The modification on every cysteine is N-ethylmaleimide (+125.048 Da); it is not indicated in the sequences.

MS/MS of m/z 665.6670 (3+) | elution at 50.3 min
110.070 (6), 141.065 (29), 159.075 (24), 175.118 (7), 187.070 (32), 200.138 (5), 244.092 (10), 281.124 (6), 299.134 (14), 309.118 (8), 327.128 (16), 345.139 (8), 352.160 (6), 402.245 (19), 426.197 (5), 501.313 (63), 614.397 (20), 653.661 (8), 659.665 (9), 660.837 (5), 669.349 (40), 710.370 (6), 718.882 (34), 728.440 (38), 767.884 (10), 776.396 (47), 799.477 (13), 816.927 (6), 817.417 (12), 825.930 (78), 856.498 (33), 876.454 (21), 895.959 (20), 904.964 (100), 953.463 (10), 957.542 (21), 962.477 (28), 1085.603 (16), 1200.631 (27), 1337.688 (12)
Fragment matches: y(1) +R 175.118; y(3) +NL 402.245; y(4) +V 501.313; y(5) +I 614.397; y(6) +N 728.440; y(7) +A 799.477; y(8) +G 856.498; y(9) +T 957.542; y(10) +Q 1085.603; y(11) +D 1200.631; y(12) +H 1337.688; y(12)++ 669.349; y(13)++ +V 718.882; y(14)++ +D 776.396; y(15)++ +V 825.930; y(16)++ +T 876.454; y(17)++ +G 904.964; y(18)++ +D 962.477; b(2) +AD 187.070; b(3) +G 244.092; b(4) +T 345.139; y(12)-NH3++ 660.837; y(13)-NH3++ 710.370; y(14)-NH3++ 767.884; y(15)-H2O++ 816.927; y(15)-NH3++ 817.417; y(17)-H2O++ 895.959; y(18)-H2O++ 953.463; b(4)-H2O 327.128; b(5)-H2O 426.197; a(2) 159.075; parent-H2O+++ 659.665; internal DVH 352.160; Imm-H 110.070
Best candidate: ADGTVDVHDQTGANIVNLR
Assignment confidence: possible
Other candidates: ADGTVDVHDQTGANLVNLR (possible)
Leucine and isoleucine cannot be told apart here.
Neutral mass: 1993.979 Da

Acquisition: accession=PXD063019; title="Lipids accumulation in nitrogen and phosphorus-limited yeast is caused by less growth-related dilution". The study's record names Yarrowia lipolytica and Rhodotorula toruloides. Sample details: strain: IFO0880; material: cells; method: label-free data-dependent acquisition, Orbitrap Fusion Lumos. Digestion enzyme: trypsin. MS/MS fragmentation: HCD.